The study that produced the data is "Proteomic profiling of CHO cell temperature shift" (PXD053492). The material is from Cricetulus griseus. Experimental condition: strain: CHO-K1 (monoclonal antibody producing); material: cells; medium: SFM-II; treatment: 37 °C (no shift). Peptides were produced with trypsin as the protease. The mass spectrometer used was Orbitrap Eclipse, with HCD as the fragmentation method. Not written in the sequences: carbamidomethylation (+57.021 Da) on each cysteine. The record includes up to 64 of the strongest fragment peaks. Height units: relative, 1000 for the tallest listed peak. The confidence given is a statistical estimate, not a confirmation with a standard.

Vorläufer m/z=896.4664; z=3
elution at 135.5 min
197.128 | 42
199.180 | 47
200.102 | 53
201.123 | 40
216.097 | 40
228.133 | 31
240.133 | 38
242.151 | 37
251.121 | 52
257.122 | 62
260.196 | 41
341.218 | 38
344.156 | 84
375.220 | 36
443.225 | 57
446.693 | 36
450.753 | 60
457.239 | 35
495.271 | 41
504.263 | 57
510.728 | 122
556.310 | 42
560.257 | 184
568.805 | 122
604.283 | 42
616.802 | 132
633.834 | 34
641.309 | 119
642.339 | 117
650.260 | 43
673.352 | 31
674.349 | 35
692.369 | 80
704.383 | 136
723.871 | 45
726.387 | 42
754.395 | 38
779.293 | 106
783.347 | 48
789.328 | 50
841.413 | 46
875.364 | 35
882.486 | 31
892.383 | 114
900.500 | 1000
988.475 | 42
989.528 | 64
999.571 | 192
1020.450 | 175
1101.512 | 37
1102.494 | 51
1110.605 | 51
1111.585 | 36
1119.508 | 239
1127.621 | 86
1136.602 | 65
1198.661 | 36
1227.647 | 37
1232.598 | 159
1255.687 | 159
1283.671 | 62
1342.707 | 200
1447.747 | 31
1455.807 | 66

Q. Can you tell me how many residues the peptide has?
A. Residues: 24.

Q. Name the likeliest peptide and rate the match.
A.
#1 MFDQQEIQVLISGAQVPVSLEDLK - very strong

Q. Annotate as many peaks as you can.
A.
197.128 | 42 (VP internal)
199.180 | 47 (?)
200.102 | 53 (AQ internal)
201.123 | 40 (IS internal)
216.097 | 40 (SGA internal)
228.133 | 31 (QV internal)
240.133 | 38 (?)
242.151 | 37 (IQ internal)
251.121 | 52 (a2)
257.122 | 62 (QQ internal)
260.196 | 41 (y2)
341.218 | 38 (IQV internal)
344.156 | 84 (SGAQ internal)
375.220 | 36 (y3)
443.225 | 57 (?)
446.693 | 36 (?)
450.753 | 60 (y8++)
457.239 | 35 (?)
495.271 | 41 (?)
504.263 | 57 (y4)
510.728 | 122 (?)
556.310 | 42 (?)
560.257 | 184 (?)
568.805 | 122 (?)
604.283 | 42 (?)
616.802 | 132 (?)
633.834 | 34 (?)
641.309 | 119 (PVSLED internal)
642.339 | 117 (?)
650.260 | 43 (b5)
673.352 | 31 (?)
674.349 | 35 (?)
692.369 | 80 (?)
704.383 | 136 (y6)
723.871 | 45 (?)
726.387 | 42 (?)
754.395 | 38 (?)
779.293 | 106 (b6)
783.347 | 48 (?)
789.328 | 50 (?)
841.413 | 46 (?)
875.364 | 35 (b7-NH3)
882.486 | 31 (y8-H2O)
892.383 | 114 (b7)
900.500 | 1000 (y8)
988.475 | 42 (?)
989.528 | 64 (?)
999.571 | 192 (y9)
1020.450 | 175 (b8)
1101.512 | 37 (b9-H2O)
1102.494 | 51 (b9-NH3)
1110.605 | 51 (y10-NH3)
1111.585 | 36 (?)
1119.508 | 239 (b9)
1127.621 | 86 (y10)
1136.602 | 65 (?)
1198.661 | 36 (y11)
1227.647 | 37 (?)
1232.598 | 159 (b10)
1255.687 | 159 (y12)
1283.671 | 62 (?)
1342.707 | 200 (y13)
1447.747 | 31 (?)
1455.807 | 66 (y14)

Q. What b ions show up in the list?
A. b5, b6, b7, b8, b9 and b10.

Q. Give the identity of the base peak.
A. m/z 900.500 is due to y8, that is, the last 8 residues (PVSLEDLK), charge 1+.

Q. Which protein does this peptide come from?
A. Ubiquitin-protein ligase E3C (Ube3c, A0A8C2LZX2), residues 954 to 977 (not unique: other genes encoding it, 2).

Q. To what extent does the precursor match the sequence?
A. m/z calculated: 896.4702. Resulting error: -4.2 ppm.